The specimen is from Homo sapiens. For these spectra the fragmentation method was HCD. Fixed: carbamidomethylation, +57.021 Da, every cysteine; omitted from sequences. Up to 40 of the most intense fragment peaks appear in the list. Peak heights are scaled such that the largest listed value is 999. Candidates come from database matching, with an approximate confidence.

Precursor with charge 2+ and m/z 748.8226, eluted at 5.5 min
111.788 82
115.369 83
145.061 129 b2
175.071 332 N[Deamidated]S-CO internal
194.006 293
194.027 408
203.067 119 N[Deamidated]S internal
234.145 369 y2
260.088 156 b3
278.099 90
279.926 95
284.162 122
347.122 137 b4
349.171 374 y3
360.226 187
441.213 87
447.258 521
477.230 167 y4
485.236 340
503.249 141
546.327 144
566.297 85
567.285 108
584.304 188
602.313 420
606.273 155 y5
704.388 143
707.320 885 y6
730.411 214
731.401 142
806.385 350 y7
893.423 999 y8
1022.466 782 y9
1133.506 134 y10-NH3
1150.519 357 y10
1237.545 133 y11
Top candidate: SGN[Deamidated]SQESVTEQDSK
Match confidence: 0.99
Monoisotopic mass: 1495.6274 Da | Bond coverage: 11 of 13 | Observed mass: 1495.631 Da